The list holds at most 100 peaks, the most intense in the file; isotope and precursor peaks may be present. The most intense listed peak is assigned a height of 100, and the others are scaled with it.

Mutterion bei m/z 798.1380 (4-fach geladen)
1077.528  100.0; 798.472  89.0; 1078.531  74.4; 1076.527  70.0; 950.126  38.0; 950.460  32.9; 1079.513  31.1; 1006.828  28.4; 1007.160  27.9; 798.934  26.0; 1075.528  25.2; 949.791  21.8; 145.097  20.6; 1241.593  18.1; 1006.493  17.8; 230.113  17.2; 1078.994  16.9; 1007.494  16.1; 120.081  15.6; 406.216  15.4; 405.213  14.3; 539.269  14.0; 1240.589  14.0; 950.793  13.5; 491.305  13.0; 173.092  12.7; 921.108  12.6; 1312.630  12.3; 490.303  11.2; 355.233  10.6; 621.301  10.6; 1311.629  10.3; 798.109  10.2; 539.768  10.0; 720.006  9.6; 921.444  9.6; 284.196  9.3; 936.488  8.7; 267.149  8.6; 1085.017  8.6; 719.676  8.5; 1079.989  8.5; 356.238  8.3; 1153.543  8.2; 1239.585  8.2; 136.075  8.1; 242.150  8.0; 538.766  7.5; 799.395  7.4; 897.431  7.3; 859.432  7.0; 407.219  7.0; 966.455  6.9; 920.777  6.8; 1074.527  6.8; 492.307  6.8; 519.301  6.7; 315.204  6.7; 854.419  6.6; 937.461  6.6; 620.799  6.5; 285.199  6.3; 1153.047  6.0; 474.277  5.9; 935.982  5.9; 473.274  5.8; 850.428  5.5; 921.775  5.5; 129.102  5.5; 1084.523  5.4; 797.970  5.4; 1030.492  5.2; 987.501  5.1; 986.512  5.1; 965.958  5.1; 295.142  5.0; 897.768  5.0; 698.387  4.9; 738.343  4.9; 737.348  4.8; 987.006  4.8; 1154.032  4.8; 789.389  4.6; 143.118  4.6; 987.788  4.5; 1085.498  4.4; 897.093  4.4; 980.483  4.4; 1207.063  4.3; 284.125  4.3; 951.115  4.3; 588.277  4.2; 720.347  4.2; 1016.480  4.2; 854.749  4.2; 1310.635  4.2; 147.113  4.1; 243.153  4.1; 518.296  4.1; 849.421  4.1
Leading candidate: TAGLSAEAALHHLLFTHEDVGRYDTC(+71.04)YK - likely
Measured neutral mass: 3188.523 Da
Peak assignments:
| m/z | ion |
|---|---|
| 120.081 | imm(F) |
| 129.102 | y1-H2O |
| 136.075 | imm(Y) |
| 145.097 | a2 |
| 147.113 | y1 |
| 173.092 | b2 |
| 230.113 | b3 |
| 242.150 | AGL internal |
| 588.277 | y9++ |
| 897.093 | y22+++ |
| 897.431 | y22+++ isotope |
| 897.768 | y22+++ 2nd isotope |
| 920.777 | y23+++ |
| 921.108 | y23+++ isotope |
| 921.444 | y23+++ 2nd isotope |
| 921.775 | y23+++ 3rd isotope |
| 949.791 | y24+++ |
| 950.126 | y24+++ isotope |
| 950.460 | y24+++ 2nd isotope |
| 950.793 | y24+++ 3rd isotope |
| 1006.493 | y26+++ |
| 1006.828 | y26+++ isotope |
| 1007.160 | y26+++ 2nd isotope |
| 1007.494 | y26+++ 3rd isotope |
| 1075.528 | y17-H2O++ |
| 1084.523 | y17++ |
| 1085.017 | y17++ isotope |
| 1153.047 | y18++ |
| 1153.543 | y18++ isotope |

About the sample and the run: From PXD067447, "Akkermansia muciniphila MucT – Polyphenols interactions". Material from Akkermansia muciniphila ATCC BAA-835 was analysed. Sample conditions: strain: MucT (ATCC BAA-835); material: cells; medium: basal medium; treatment: vehicle control; time: 21 h. Cleaved with trypsin. Recorded with HCD fragmentation (instrument: Orbitrap Exploris 480).